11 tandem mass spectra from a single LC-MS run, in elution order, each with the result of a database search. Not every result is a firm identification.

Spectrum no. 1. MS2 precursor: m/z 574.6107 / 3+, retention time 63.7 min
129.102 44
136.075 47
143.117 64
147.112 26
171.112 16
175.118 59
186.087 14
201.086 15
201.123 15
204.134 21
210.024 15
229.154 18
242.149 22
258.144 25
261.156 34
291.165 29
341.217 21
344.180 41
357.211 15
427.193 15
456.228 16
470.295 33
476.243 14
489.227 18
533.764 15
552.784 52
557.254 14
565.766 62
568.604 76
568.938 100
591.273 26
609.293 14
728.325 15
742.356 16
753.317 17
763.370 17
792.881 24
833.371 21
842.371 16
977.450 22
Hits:
1. HTE[+57.0215]AIATVNHDTAER (65%)
Annotation: y1 175.118, int(AIAT) 357.211, y4 476.243, precursor-18^3+ 568.604, precursor-17^3+ 568.938, y5 591.273, b5 609.293, y6 728.325, y13^2+ 742.356, b7-18 763.370, y14^2+ 792.881, y7 842.371

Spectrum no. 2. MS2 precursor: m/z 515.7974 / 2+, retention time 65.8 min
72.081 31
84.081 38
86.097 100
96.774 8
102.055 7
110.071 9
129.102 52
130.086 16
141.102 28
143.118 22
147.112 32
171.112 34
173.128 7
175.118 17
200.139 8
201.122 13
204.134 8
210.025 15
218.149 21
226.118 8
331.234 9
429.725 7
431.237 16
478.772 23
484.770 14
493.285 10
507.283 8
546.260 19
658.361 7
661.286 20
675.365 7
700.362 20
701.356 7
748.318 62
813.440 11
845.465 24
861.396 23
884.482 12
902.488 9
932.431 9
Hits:
1. K[+57.0215]GLSQEIAK (45%)
2. [+57.0215]-KGLSQEIAK (25%)
The doubt is over which residue is modified.
Annotation, taking the likeliest candidate: Imm-K-17 84.081, Imm-L/I 86.097, Imm-E 102.055, y1-18 129.102, y1-17 130.086, y1 147.112, y2-18 200.139, y2-17 201.122, y2 218.149, b2-17 226.118, y3 331.234, precursor-17^2+ 507.283, y6 675.365, b6 700.362, b7 813.440, y8 845.465, b8 884.482

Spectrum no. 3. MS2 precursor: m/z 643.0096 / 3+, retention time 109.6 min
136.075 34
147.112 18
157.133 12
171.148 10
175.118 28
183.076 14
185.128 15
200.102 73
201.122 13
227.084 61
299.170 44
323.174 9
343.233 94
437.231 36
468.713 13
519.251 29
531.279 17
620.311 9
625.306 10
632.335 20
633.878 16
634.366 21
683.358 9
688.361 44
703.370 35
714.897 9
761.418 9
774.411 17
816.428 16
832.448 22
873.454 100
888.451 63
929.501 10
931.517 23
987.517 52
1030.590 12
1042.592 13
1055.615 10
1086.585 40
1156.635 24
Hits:
1. IAENAGVNGAVVAENVK[+57.0215]SK (30%)
2. IAENAGVNGAVVAE[+57.0215]NVKSK (5%)
The doubt is over which residue is modified.
Annotation, taking the likeliest candidate: y1 147.112, a2 157.133, b2 185.128, y14^2+ 714.897, y6 761.418, y7 832.448, y8 931.517, y9 1030.590

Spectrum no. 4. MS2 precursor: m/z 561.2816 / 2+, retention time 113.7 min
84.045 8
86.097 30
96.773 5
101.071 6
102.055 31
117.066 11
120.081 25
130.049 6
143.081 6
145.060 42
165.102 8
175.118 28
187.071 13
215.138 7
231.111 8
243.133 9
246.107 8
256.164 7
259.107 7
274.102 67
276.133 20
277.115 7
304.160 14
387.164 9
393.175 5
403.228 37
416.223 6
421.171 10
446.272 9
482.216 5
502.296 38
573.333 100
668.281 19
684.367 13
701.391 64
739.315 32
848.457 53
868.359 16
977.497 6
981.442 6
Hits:
1. SGEFQAVVQ[+0.9840]R (99%)
Annotation: Imm-E-18 84.045, Imm-Q 101.071, Imm-E 102.055, a2 117.066, Imm-F 120.081, b2 145.060, y1 175.118, int(GE) 187.071, a3 246.107, int(EF-18) 259.107, b3 274.102, int(FQ) 276.133, int(EF) 277.115, y2 304.160, a4 393.175, y3 403.228, y7-17^2+ 416.223, b4 421.171, y4 502.296, y5 573.333, y6-17 684.367, y6 701.391, y7 848.457, y8 977.497

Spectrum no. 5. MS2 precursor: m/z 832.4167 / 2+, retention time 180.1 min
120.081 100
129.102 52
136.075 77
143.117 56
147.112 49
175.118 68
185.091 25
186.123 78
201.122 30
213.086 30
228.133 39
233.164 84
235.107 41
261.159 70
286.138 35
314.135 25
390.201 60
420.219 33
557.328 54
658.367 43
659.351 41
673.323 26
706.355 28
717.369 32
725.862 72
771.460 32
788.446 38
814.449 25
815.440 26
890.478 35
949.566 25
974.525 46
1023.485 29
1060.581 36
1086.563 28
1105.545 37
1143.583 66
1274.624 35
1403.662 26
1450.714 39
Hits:
1. LFEMGGEEITPEIAK (99%)
Annotation: Imm-F 120.081, y1-18 129.102, y1 147.112, y2-17 201.122, a2 233.164, b2 261.159, b3 390.201, y5 557.328, y6 658.367, y7 771.460, y10 1086.563, y11 1143.583, y12 1274.624, y13 1403.662

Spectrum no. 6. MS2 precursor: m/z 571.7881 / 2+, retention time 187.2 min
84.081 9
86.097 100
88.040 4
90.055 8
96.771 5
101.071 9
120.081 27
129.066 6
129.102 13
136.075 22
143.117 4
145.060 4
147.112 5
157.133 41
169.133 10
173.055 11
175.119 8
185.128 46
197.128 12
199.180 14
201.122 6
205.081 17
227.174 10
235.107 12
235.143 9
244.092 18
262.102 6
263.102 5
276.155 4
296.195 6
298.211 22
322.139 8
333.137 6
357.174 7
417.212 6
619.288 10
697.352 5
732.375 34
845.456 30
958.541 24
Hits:
1. YVSYALLAGDA (85%)
Annotation: Imm-L/I 86.097, Imm-D 88.040, y1 90.055, Imm-Y 136.075, y2 205.081, a2 235.143, y3-18 244.092, y3 262.102, int(ALL) 298.211, int(SYA) 322.139, y4 333.137, int(LAGD) 357.174, b6 697.352

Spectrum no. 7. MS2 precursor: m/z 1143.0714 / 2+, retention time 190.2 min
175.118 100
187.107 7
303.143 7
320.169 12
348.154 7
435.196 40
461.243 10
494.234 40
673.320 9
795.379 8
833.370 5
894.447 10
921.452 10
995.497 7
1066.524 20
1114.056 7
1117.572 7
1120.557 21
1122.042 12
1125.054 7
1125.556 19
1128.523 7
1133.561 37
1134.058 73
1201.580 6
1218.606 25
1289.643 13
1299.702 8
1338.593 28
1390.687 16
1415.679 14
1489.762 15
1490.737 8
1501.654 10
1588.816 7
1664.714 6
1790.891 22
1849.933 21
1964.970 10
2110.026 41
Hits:
1. YRDNFVVTAPSIALNEGFDR via the M+1 peak (99%)
Annotation: y1 175.118, b2-17 303.143, b2 320.169, b3 435.196, y4 494.234, b6 795.379, y7-17 833.370, b7 894.447, y8 921.452, b8 995.497, b9 1066.524, precursor-18^2+ 1133.561, precursor-17^2+ 1134.058, y11-17 1201.580, y11 1218.606, y12 1289.643, y13 1390.687, y14 1489.762, y15 1588.816, b16 1790.891, y17 1849.933, y18 1964.970, b19 2110.026

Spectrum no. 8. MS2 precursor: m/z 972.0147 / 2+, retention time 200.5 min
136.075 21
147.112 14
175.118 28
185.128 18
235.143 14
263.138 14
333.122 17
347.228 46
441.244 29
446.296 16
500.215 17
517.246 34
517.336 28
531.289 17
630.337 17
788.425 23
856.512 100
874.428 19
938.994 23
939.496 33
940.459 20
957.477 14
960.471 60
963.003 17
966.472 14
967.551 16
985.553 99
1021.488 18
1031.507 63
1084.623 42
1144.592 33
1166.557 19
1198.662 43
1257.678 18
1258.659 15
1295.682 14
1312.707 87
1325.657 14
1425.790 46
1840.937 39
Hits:
1. LASNMLNNVEPLEAVSLK via the M+1 peak (99%)
Annotation: y1 147.112, b2 185.128, int(SNM) 333.122, y3 347.228, int(LNNV) 441.244, y4 446.296, b5-17 500.215, b5 517.246, y5 517.336, y8 856.512, b9-17 940.459, b9 957.477, precursor-17^2+ 963.003, y9-18 967.551, y9 985.553, y10 1084.623, b11-17 1166.557, y11 1198.662, y12-17 1295.682, y12 1312.707, y13 1425.790

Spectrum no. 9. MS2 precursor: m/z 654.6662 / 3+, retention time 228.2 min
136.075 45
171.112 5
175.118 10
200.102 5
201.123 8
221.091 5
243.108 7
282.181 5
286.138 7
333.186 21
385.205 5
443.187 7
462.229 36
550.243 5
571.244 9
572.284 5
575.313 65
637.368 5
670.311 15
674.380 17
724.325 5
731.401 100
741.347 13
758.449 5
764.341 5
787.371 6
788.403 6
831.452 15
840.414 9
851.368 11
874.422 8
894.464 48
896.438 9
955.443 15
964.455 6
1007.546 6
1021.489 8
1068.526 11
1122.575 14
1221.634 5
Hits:
1. AQQMLPDVVITDVM[+15.9949]MPR via the M+2 peak (25%)
2. AQQMLPDVVITDVMM[+15.9949]PR via the M+2 peak (15%)
The doubt is over which residue is modified.
Annotation, taking the likeliest candidate: y1 175.118, b2 200.102, y4 550.243, b5 572.284, y6 764.341

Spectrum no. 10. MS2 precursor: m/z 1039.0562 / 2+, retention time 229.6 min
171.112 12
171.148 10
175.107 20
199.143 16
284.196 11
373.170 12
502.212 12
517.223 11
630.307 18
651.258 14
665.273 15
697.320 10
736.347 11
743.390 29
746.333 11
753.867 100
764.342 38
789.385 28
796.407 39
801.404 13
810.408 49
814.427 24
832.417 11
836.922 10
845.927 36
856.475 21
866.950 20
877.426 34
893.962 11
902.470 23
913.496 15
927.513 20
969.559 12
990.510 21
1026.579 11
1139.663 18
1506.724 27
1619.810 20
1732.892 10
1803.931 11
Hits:
1. LGSDEYVLLSEK[+57.0215]DILAVVG (50%)
2. LGSDEYVLLSE[+57.0215]KDILAVVG (15%)
3. LGSDEYVLLSEKD[+57.0215]ILAVVG (10%)
The doubt is over which residue is modified.
Annotation, taking the likeliest candidate: b2 171.112, int(VV-28) 171.148, y2 175.107, int(VV) 199.143, int(LAV) 284.196, b4 373.170, b5 502.212, int(SEK[+57.0215]D) 517.223, b6 665.273, a7 736.347, b7-18 746.333, b13^2+ 753.867, b7 764.342, b14-18^2+ 801.404, b14^2+ 810.408, b15^2+ 866.950, b8 877.426, b16-17^2+ 893.962, b16^2+ 902.470, b9 990.510, b13 1506.724, b14 1619.810, b15 1732.892, b16 1803.931

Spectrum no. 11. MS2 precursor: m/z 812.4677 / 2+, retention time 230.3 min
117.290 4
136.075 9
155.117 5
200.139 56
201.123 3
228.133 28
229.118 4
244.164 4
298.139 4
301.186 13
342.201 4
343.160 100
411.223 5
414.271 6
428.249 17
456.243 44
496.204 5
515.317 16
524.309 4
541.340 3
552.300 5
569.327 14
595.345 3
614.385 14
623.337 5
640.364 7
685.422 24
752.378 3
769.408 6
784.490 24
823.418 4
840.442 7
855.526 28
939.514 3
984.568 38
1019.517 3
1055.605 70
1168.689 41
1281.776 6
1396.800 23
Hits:
1. [+57.0215]-GIDILAEAVAVTLGPK (45%)
Annotation: a2 200.139, int(VT) 201.123, b2 228.133, int(ID) 229.118, y2 244.164, y3 301.186, int(IDI) 342.201, b3 343.160, y4 414.271, a4 428.249, b4 456.243, y5 515.317, b5 569.327, y6 614.385, b6 640.364, y7 685.422, b7 769.408, y8 784.490, b8 840.442, y9 855.526, b9 939.514, y10 984.568, y11 1055.605, y12 1168.689, y13 1281.776, y14 1396.800

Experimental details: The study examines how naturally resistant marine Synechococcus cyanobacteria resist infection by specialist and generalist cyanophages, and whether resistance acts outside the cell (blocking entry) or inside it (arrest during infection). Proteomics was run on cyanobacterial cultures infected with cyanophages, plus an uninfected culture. Sample details: organism: Synechococcus; treatment: cyanophage infection. Digestion protease: trypsin. Instrument: Q Exactive; fragmentation: HCD.